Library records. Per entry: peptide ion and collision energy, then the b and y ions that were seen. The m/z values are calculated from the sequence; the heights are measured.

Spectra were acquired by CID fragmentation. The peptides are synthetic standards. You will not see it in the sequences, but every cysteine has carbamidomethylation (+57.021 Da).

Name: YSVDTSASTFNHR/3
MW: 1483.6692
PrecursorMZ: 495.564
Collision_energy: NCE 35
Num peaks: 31
156.593 1 y2++
175.119 1 y1
213.614 1 y3++
251.103 19 b2
287.148 2 y4++
312.178 1 y2
337.672 1 y5++
350.171 1 b3
381.188 2 y6++
416.707 3 y7++
426.221 2 y3
460.223 8 y8++
465.198 3 b4
566.246 1 b5
568.260 56 y10++
573.289 3 y4
617.794 100 y11++
653.278 2 b6
655.786 1 b12++
661.310 39 y12++
674.337 2 y5
724.315 1 b7
761.369 3 y6
811.347 1 b8
832.406 1 y7
912.395 1 b9
919.438 1 y8
1020.486 1 y9
1059.463 1 b10
1135.513 1 y10
1173.506 1 b11

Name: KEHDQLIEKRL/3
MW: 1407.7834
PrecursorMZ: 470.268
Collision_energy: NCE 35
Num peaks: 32
132.102 1 y1
198.106 1 b3++
208.653 2 y3++
255.619 1 b4++
258.145 2 b2
273.174 2 y4++
288.203 4 y2
319.648 4 b5++
329.716 13 y5++
376.190 23 b6++
386.258 5 y6++
395.204 3 b3
416.298 25 y3
432.732 81 b7++
450.287 27 y7++
497.254 4 b8++
507.801 10 y8++
510.231 21 b4
545.341 52 y4
561.301 1 b9++
576.330 58 y9++
638.289 5 b5
639.352 1 b10++
640.852 100 y10++
658.425 27 y5
751.373 9 b6
771.509 5 y6
864.457 1 b7
899.567 3 y7
993.500 1 b8
1014.594 2 y8
1121.595 1 b9

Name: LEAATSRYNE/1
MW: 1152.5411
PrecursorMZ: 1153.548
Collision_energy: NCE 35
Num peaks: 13
385.208 1 b4
425.167 1 y3
486.256 1 b5
573.288 1 b6
581.268 2 y4
668.300 4 y5
729.389 13 b7
769.348 2 y6
840.385 3 y7
892.452 5 b8
911.422 100 y8
1006.495 21 b9
1040.464 1 y9

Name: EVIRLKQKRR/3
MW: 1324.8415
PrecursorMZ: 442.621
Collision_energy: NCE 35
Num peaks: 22
166.114 2 y2++
175.119 100 y1
229.118 13 b2
230.161 6 y3++
294.190 11 y4++
306.197 3 b5++
331.220 11 y2
342.202 15 b3
358.238 16 y5++
370.245 37 b6++
434.274 74 b7++
459.315 11 y3
498.303 18 b4
498.322 18 b8++
549.373 43 y8++
576.372 61 b9++
587.374 7 y4
611.388 7 b5
715.469 5 y5
739.482 9 b6
867.541 2 b7
995.636 3 b8

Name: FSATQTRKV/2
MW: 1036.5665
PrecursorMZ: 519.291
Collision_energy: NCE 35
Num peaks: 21
235.108 16 b2
246.181 8 y2
252.169 1 y4++
306.145 4 b3
316.198 3 y5++
366.722 31 y6++
396.704 6 b7++
402.240 100 y7++
402.282 100 y3
407.193 8 b4
445.756 87 y8++
460.751 55 b8++
503.330 44 y4
535.251 4 b5
631.389 46 y5
636.299 1 b6
732.436 67 y6
792.400 16 b7
803.473 36 y7
890.505 9 y8
920.495 1 b8

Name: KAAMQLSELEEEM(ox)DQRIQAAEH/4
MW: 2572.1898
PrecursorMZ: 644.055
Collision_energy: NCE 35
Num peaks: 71
200.139 1 b2
214.100 1 y4++
265.641 1 b5++
271.176 1 b3
275.484 1 y7+++
278.130 9 y5++
285.119 1 y2
318.170 1 y8+++
322.183 2 b6++
334.672 2 y6++
356.156 5 y3
356.512 5 y9+++
365.699 4 b7++
402.217 8 b4
405.524 1 y10+++
412.722 12 y7++
427.194 11 y4
430.221 6 b8++
448.538 10 y11+++
476.752 16 y8++
491.553 8 y12+++
530.276 10 b5
534.265 20 y9++
534.567 20 y13+++
551.284 28 b10++
555.252 23 y5
572.262 14 y14+++
607.783 26 y10++
615.276 6 y15+++
615.805 16 b11++
635.961 2 b16+++
643.360 1 b6
644.286 1 y16+++
668.336 12 y6
672.304 48 y11++
673.656 10 b17+++
680.327 14 b12++
681.981 5 y17+++
716.342 13 b18+++
724.667 2 y18+++
730.392 7 b7
736.825 94 y12++
740.021 13 b19+++
753.844 18 b13++
768.347 3 y19+++
801.347 100 y13++
811.358 12 b14++
815.706 2 y21+++
824.437 3 y7
857.889 43 y14++
859.434 40 b8
875.387 14 b15++
922.410 18 y15++
952.496 2 y8
953.438 19 b16++
965.926 14 y16++
972.518 12 b9
1022.468 2 y17++
1067.523 1 y9
1074.009 1 b18++
1086.497 1 y18++
1101.561 6 b10
1109.528 5 b19++
1145.046 1 b20++
1152.018 1 y19++
1187.536 1 y20++
1214.558 1 y10
1230.604 1 b11
1343.601 1 y11
1359.646 1 b12
1621.708 1 b14

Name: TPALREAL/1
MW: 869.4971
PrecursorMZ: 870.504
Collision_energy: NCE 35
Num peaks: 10
270.145 7 b3
332.182 2 y3
383.229 14 b4
488.283 22 y4
539.330 87 b5
601.367 36 y5
668.373 60 b6
672.404 100 y6
739.410 67 b7
769.457 47 y7